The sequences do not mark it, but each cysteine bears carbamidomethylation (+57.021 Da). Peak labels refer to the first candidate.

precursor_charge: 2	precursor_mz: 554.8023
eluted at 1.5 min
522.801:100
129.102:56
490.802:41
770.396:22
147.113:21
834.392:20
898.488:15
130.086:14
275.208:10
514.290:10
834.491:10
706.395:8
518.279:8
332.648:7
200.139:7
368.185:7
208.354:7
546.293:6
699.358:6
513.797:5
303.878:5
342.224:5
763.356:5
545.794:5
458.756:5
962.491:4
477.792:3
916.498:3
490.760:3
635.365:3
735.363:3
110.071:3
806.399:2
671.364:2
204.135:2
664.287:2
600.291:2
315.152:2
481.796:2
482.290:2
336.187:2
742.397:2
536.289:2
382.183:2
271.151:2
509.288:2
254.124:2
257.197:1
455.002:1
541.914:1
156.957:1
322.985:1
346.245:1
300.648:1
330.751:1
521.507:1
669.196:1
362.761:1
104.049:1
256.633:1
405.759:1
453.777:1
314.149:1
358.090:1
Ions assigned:
mz,ion
147.113,y1
275.208,y2
346.245,y3
271.151,b2
664.287,b5
332.648,b5²⁺
763.356,b6
382.183,b6²⁺
834.392,b7
962.491,b8
129.102,y1-H2O
130.086,y1-NH3
257.197,y2-H2O
254.124,b2-NH3
600.291,b5-CH4SO
699.358,b6-CH4SO
770.396,b7-CH4SO
898.488,b8-CH4SO
342.224,a3
735.363,a6
806.399,a7
522.801,prec-CH4SO²⁺
545.794,prec-H2O²⁺
546.293,prec-NH3²⁺
Putative IDs: {"NRVM(ox)M(ox)VAKK": "very strong, 99%"}
Modifications: oxidation on M4 and oxidation on M5 | Chemical formula: C45H85N15O13S2 | Monoisotopic mass: 1107.5893 Da | Matched intensity: 66% | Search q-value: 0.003 | Protein match: Protein disulfide-isomerase A3 (PDIA3, P30101) | Organism: Homo sapiens | Observed mass: 1107.590 Da | Residues the ladder does not order: N1-R2, V3-M5

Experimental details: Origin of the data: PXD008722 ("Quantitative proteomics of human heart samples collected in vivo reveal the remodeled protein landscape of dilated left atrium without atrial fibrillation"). The biological source of the sample is Homo sapiens. Experimental condition: material: right atrium biopsy; clinical group: mitral valve regurgitation; fraction: 4. Cleaved with trypsin. Instrument used: Q Exactive. Fragmentation used: HCD.